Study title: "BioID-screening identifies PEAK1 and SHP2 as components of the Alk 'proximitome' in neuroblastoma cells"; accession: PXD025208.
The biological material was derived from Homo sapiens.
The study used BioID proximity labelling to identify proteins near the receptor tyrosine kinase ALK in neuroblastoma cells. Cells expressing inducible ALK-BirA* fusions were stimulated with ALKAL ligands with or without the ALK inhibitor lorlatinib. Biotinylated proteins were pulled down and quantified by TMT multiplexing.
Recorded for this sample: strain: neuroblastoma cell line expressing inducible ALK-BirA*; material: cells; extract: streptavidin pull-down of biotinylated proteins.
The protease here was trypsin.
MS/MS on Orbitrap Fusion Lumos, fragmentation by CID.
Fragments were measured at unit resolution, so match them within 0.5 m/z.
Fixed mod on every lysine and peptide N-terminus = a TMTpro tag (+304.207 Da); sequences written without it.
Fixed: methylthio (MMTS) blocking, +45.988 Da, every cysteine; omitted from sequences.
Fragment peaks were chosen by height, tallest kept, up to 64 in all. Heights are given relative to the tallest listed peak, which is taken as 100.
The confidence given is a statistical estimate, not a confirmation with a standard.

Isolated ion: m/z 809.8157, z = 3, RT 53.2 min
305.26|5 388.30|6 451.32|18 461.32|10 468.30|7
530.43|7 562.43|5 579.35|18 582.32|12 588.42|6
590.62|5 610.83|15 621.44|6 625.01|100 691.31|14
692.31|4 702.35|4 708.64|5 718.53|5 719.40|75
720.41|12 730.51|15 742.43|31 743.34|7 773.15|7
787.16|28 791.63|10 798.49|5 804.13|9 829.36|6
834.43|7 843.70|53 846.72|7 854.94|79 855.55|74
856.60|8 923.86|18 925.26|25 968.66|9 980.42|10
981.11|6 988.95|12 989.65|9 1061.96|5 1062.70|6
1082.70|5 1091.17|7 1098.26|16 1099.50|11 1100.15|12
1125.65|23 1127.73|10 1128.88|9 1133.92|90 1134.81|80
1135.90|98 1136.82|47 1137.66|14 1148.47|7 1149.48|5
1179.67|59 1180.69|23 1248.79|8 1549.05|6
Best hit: YNHPKPNLLYQK - very strong, 99%
PTMs: only the fixed ones; Formula: C95[13C]21H182N22[15N]6O27; Calculated mass: 2426.4256 Da; Bonds covered: 10 of 11; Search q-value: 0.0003
Explained peaks: 451.32: y1, 468.30: b1, 562.43: y2-NH3, 579.35: y2, 582.32: b2, 590.62: y7^2, 625.01: b5^2, 691.31: a3, 702.35: b3-NH3, 719.40: b3, 720.41: b3 M+1, 730.51: b7^2, 742.43: y3, 743.34: y3 M+1, 787.16: b8^2, 804.13: p-H2O^3, 834.43: b9-H2O^2, 843.70: b9^2, 854.94: y9^2, 855.55: y4, 856.60: y4 M+1, 923.86: y10^2, 925.26: b10^2, 968.66: y5, 988.95: b11^2, 1082.70: y6, 1179.67: y7, 1180.69: y7 M+1, 1248.79: b5